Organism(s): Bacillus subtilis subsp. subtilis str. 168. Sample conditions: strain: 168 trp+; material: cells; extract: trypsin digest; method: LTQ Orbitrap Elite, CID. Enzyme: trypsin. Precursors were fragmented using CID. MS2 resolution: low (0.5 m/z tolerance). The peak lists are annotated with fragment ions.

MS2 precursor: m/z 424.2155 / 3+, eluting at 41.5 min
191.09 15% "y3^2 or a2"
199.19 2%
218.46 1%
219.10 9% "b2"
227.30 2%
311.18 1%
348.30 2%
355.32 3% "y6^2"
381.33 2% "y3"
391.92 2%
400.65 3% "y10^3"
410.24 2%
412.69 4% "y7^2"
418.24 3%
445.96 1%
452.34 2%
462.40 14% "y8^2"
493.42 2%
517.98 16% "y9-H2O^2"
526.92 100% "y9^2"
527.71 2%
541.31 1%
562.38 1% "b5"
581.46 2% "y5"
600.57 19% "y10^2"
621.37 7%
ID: AFEVDKEAYAK [99%]
Modifications: none
Molecular formula: C58H87N13O19
Calculated mass: 1269.6241 Da
Share of listed intensity explained: 87%
Backbone bonds with an ion: 7 of 10
Source protein: Uncharacterized protein YxkC (yxkC, P94356)
Residues: 154-164
Observed mass: 1269.625 Da